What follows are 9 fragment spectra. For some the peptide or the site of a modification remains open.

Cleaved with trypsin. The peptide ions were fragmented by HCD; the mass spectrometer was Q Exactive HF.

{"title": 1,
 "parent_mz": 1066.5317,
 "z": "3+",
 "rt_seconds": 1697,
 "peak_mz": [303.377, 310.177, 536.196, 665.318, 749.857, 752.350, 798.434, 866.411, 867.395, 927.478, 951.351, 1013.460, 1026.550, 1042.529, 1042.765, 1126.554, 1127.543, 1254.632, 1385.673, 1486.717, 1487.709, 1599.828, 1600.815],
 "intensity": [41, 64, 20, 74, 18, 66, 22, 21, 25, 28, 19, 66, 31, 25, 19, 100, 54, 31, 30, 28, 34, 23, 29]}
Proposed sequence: VVGN[+0.9840]DKALEVGNADDVLTMKIFNSPEEYK picked at isotope +1
ID confidence: highly likely, 90%
Annotated peaks: 310.18 y2 | 665.32 y5 | 752.35 y6 | 1013.46 y8 | 1126.55 y9 | 1254.63 y10 | 1385.67 y11 | 1486.72 y12 | 1599.83 y13 | 798.43 b8 | 927.48 b9 | 1026.55 b10 | 749.86 b15++ | 1487.71 y12 isotope

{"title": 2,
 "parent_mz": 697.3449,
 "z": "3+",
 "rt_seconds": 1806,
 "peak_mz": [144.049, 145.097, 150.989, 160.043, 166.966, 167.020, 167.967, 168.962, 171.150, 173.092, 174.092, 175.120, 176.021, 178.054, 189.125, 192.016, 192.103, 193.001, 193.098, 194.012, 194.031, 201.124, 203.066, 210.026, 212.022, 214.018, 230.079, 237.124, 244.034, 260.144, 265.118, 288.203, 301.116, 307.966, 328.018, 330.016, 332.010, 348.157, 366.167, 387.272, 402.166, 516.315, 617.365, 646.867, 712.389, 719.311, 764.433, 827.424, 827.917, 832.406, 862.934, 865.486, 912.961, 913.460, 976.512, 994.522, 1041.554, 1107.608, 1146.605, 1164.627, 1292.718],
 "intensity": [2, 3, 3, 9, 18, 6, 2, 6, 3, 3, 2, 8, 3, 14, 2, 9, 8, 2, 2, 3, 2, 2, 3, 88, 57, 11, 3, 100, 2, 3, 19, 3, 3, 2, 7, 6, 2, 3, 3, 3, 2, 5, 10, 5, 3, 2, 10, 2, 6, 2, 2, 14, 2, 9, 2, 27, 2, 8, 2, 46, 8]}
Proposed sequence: TYTAN[+0.9840]DMKGIETFTEVLR
ID confidence: highly likely, 95%
Annotated peaks: 175.12 y1 | 288.20 y2 | 387.27 y3 | 516.32 y4 | 617.37 y5 | 764.43 y6 | 865.49 y7 | 994.52 y8 | 1107.61 y9 | 1164.63 y10 | 1292.72 y11 | 646.87 y11++ | 712.39 y12++ | 827.42 y14++ | 862.93 y15++ | 913.46 y16++ | 265.12 b2 | 366.17 b3 | 976.51 y8-H2O | 1146.61 y10-H2O | 348.16 b3-H2O | 237.12 a2 | 145.10 int. TA-CO | 173.09 int. TA | 260.14 int. MK

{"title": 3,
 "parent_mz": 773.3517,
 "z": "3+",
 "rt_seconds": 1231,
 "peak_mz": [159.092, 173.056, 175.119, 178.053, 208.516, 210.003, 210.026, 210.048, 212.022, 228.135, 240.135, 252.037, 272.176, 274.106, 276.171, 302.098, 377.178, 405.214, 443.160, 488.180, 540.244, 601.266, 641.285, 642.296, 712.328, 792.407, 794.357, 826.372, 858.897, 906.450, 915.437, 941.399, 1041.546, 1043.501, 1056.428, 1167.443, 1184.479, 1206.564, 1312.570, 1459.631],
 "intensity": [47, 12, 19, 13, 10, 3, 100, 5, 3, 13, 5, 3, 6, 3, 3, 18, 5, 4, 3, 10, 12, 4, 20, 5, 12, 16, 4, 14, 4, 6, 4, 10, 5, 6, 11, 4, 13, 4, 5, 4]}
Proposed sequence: DGEWIEKFKQDDNATYSDR picked at isotope +1
ID confidence: almost certain, 99%
Annotated peaks: 175.12 y1 | 377.18 y3 | 540.24 y4 | 641.29 y5 | 712.33 y6 | 826.37 y7 | 941.40 y8 | 1056.43 y9 | 1184.48 y10 | 1312.57 y11 | 1459.63 y12 | 858.90 y14++ | 915.44 y15++ | 173.06 b2 | 302.10 b3 | 488.18 b4 | 601.27 b5 | 1167.44 y10-NH3 | 794.36 b13-H2O++ | 274.11 a3 | 276.17 int. KF | 405.21 int. EKF | 159.09 W immonium

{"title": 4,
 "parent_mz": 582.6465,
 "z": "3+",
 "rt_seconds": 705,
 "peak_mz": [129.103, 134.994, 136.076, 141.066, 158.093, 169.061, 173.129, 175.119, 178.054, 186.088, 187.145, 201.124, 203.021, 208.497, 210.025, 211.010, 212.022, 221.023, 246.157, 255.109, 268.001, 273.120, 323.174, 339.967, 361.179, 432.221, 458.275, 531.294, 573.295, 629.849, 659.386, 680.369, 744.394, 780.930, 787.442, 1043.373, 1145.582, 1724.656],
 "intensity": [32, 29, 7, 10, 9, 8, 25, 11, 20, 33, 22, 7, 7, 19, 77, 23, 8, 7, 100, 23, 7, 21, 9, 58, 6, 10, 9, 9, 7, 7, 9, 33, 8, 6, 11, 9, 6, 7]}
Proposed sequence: ANSITIDDKQKVADAR picked at isotope +1
ID confidence: almost certain, 99%
Annotated peaks: 175.12 y1 | 246.16 y2 | 361.18 y3 | 432.22 y4 | 531.29 y5 | 659.39 y6 | 787.44 y7 | 458.28 y8++ | 1145.58 y10 | 573.30 y10++ | 629.85 y11++ | 680.37 y12++ | 186.09 b2 | 273.12 b3 | 169.06 b2-NH3 | 255.11 b3-H2O | 158.09 a2 | 173.13 int. SI-CO | 201.12 int. SI

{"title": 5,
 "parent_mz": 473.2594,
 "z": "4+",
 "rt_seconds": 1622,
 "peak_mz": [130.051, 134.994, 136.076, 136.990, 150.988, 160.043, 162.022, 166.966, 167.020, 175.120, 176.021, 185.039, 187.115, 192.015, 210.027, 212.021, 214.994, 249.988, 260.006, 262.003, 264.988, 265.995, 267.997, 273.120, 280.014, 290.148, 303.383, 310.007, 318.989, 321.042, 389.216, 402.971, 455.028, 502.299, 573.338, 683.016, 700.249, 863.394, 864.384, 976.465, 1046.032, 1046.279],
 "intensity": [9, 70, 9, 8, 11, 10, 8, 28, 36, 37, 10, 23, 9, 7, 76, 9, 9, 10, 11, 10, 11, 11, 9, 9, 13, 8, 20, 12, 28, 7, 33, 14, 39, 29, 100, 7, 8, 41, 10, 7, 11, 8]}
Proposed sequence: TGYKDSPNLNLIALVDR picked at isotope +1
ID confidence: highly likely, 90%
Annotated peaks: 175.12 y1 | 290.15 y2 | 389.22 y3 | 502.30 y4 | 573.34 y5 | 863.39 b8 | 273.12 y2-NH3 | 136.08 Y immonium

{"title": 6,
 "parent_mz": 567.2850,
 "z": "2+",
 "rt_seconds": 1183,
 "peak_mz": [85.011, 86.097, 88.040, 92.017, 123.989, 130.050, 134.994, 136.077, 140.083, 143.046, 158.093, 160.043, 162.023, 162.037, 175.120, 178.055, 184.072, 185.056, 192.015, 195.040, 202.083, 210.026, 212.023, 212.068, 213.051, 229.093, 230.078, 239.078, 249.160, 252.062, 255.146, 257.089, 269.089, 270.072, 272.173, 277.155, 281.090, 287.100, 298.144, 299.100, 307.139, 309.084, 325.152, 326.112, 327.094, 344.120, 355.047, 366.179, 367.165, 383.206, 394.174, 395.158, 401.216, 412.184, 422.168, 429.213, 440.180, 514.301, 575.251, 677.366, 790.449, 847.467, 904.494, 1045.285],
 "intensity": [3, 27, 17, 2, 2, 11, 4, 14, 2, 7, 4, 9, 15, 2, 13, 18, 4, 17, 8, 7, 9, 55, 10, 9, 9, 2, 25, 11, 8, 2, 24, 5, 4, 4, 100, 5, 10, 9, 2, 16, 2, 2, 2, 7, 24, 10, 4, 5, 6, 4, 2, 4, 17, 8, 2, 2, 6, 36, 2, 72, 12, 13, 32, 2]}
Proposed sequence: DNGGLYIEPR
ID confidence: almost certain, 99%
Annotated peaks: 175.12 y1 | 272.17 y2 | 401.22 y3 | 514.30 y4 | 677.37 y5 | 790.45 y6 | 847.47 y7 | 904.49 y8 | 230.08 b2 | 287.10 b3 | 344.12 b4 | 158.09 y1-NH3 | 255.15 y2-NH3 | 383.21 y3-H2O | 212.07 b2-H2O | 213.05 b2-NH3 | 269.09 b3-H2O | 270.07 b3-NH3 | 326.11 b4-H2O | 327.09 b4-NH3 | 440.18 b5-NH3 | 88.04 a1 | 202.08 a2 | 229.09 int. NGG | 249.16 int. LY-CO | 277.16 int. LY | 86.10 L/I immonium | 136.08 Y immonium

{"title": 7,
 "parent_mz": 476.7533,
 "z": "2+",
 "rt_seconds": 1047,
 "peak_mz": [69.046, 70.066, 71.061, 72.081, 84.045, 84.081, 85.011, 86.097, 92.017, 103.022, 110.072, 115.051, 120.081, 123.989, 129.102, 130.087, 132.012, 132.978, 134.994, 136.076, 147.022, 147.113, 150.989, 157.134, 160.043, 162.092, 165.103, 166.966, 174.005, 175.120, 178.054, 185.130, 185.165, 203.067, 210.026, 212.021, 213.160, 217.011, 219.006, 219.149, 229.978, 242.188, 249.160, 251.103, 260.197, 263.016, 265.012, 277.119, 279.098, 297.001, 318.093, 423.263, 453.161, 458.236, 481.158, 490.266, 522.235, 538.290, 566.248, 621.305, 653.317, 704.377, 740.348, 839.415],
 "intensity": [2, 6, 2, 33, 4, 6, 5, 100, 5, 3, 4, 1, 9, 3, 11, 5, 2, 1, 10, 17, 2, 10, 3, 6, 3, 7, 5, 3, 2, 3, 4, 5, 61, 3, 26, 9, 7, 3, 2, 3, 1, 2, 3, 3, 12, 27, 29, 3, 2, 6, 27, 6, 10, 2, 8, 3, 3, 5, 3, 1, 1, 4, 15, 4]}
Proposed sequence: LVSDDYLK
ID confidence: almost certain, 98%
Annotated peaks: 147.11 y1 | 260.20 y2 | 423.26 y3 | 538.29 y4 | 653.32 y5 | 740.35 y6 | 839.42 y7 | 213.16 b2 | 129.10 y1-H2O | 130.09 y1-NH3 | 242.19 y2-H2O | 185.17 a2 | 203.07 int. SD | 251.10 int. DY-CO | 279.10 int. DY | 318.09 int. SDD | 481.16 int. SDDY | 72.08 V immonium | 84.08 K-NH3 immonium | 86.10 L/I immonium | 136.08 Y immonium

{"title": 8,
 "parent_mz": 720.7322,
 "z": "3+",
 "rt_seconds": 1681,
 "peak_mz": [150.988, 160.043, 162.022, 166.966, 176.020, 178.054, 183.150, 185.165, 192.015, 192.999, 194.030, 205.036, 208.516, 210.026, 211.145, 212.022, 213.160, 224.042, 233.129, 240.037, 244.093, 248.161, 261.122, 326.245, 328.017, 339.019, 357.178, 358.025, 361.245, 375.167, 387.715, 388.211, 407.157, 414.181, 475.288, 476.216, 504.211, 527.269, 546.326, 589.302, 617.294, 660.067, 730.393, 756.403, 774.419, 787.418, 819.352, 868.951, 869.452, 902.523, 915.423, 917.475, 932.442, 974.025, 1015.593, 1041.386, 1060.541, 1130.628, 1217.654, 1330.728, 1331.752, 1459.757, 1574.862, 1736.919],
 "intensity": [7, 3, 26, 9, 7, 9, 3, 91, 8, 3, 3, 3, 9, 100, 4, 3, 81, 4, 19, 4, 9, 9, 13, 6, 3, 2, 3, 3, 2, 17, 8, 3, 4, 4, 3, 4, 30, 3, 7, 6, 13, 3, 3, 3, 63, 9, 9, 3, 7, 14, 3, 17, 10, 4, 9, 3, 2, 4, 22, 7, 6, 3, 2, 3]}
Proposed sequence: VILPYNEISDLKPMANLTK picked at isotope +1
ID confidence: almost certain, 99%
Annotated peaks: 248.16 y2 | 361.25 y3 | 475.29 y4 | 546.33 y5 | 774.42 y7 | 387.72 y7++ | 902.52 y8 | 1015.59 y9 | 1130.63 y10 | 1217.65 y11 | 1330.73 y12 | 730.39 y13++ | 787.42 y14++ | 868.95 y15++ | 917.48 y16++ | 974.03 y17++ | 213.16 b2 | 326.25 b3 | 756.40 y7-H2O | 185.17 a2 | 183.15 int. LP-CO | 211.15 int. LP | 233.13 int. PY-CO | 244.09 int. NE | 261.12 int. PY | 357.18 int. NEI | 375.17 int. PYN | 407.16 int. YNE | 414.18 int. PMAN | 504.21 int. PYNE | 527.27 int. PMANL | 617.29 int. PYNEI | 869.45 y15++ isotope

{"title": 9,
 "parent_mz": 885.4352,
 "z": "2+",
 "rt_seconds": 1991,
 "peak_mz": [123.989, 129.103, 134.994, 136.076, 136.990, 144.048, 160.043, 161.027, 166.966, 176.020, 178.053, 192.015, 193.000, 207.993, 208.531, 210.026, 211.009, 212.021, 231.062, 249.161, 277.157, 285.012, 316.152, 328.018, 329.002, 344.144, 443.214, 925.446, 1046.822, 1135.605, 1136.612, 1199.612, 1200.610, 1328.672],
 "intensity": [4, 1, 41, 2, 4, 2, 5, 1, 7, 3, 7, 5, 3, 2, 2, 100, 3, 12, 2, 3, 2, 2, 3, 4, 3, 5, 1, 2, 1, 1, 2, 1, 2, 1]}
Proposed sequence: N[+0.9840]DIVQSLEKAVDM[+15.9949]YK
ID confidence: about even, 50%
Annotated peaks: 1199.61 y10 | 231.06 b2 | 344.14 b3 | 443.21 b4 | 129.10 y1-H2O | 1135.61 y10-CH4SO | 316.15 a3 | 136.08 Y immonium